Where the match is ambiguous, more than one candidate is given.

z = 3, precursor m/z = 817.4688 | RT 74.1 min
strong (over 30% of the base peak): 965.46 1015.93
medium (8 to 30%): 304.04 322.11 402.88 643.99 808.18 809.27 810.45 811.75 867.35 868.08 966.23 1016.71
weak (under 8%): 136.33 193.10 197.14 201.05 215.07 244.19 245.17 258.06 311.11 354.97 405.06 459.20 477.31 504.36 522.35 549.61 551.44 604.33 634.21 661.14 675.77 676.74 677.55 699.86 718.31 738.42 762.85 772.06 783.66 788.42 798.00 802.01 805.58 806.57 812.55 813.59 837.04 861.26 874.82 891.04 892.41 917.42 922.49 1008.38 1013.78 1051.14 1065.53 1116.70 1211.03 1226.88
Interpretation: GYTVTPVNPGLAGQTLLGRPVIAR
Conf.: probable, 90%
PTMs: none
Monoisotopic mass: 2449.3805 Da
Error: +1.6 ppm
Intensity explained: 45%
Marked peaks: 193.10: a_2 | 304.04: b_3-H2O | 322.11: b_3 | 522.35: b_5 | 643.99: y_19 3+ | 718.31: b_7 | 810.45: y_16 2+ | 811.75: prec-H2O 3+ | 867.35: y_17 2+ | 965.46: y_19 2+ | 1015.93: y_20 2+

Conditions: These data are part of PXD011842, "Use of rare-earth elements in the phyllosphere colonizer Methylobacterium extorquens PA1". The sample material stems from Methylorubrum extorquens PA1. The peptides come from proteins digested with trypsin. Instrument: Orbitrap Fusion (fragmentation by HCD). MS2 resolution: low (0.5 m/z tolerance).